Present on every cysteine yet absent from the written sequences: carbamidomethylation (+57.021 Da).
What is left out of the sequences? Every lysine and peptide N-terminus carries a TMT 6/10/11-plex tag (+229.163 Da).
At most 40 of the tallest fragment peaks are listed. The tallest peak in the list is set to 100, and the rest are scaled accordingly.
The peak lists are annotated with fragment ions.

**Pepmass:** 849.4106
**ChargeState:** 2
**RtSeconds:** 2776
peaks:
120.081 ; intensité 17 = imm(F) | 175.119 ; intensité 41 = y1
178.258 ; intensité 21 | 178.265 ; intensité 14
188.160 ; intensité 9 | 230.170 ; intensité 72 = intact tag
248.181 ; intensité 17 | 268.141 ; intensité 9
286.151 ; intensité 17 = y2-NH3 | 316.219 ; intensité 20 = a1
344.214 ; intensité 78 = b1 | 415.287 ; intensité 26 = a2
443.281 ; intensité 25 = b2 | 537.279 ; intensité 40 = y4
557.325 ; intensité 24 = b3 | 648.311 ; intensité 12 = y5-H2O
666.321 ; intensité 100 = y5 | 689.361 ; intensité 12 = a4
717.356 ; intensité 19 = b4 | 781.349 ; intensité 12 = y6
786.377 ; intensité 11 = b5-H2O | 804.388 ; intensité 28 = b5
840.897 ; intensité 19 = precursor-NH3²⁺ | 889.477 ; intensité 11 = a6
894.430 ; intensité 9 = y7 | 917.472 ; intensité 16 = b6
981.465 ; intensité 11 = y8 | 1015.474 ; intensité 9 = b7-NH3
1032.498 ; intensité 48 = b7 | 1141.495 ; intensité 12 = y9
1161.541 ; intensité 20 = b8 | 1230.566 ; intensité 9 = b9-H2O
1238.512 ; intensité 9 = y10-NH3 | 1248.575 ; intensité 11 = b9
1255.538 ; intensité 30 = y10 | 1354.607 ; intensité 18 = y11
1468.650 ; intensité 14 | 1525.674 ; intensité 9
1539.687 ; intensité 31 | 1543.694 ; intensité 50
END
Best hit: NVNCSIDESFQR
Conf.: 99%
Explained intensity: 82%
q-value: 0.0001
Measured neutral mass: 1696.807 Da
Order not fixed by the main ion series: F10-Q11

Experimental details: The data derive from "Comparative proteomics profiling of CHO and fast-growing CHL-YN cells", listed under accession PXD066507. The sample was taken from Cricetulus griseus. The sample: tmt channels: CHO-K1-IgG cells, CHL-YN-IgG cells, lung tissue (triplicates); fraction: 24. The proteins were cleaved with trypsin. Recorded with HCD fragmentation (instrument: Orbitrap Fusion Lumos).